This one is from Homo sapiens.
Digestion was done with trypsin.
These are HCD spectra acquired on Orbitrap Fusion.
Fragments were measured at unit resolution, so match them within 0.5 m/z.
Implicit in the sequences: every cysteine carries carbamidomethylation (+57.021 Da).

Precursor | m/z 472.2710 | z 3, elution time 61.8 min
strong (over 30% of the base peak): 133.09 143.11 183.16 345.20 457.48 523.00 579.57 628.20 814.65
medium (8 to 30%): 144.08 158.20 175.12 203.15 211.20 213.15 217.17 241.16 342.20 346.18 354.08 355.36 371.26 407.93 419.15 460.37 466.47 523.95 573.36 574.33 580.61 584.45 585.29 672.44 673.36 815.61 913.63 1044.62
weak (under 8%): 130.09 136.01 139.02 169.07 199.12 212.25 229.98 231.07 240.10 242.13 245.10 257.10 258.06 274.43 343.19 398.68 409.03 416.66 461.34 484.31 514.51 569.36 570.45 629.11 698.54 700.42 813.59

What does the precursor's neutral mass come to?
The expression (m/z − 1.00728) × 3 evaluates to 1413.791 Da.

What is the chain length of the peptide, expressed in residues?
It contains 12 residues.

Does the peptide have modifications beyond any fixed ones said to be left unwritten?
Yes, the peptide carries methylation on K6.

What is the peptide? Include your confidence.
CPLMVK(+14.02)VLDAVR
Estimated probability: 0.90

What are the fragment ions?
y1 +R 175.12
y3 +AV 345.20
y4 +D 460.37
y5 +L 573.36
y6 +V 672.44
y7 +K(+14.02) 814.65
y7^2 407.93
y8 +V 913.63
y8^2 457.48
y9 +M 1044.62
y9^2 523.00
y10^2 +L 579.57
y11^2 +P 628.20
y11^3 419.15
b2 +CP 258.06
b3 +L 371.26
y1-NH3 158.20
y2-NH3 257.10
b2-H2O 240.10
b4-H2O 484.31
a1 133.09
precursor-H2O^3 466.47
y4 isotope 461.34
y5 isotope 574.33
y6 isotope 673.36
y7 isotope 815.61

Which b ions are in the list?
b2 and b3.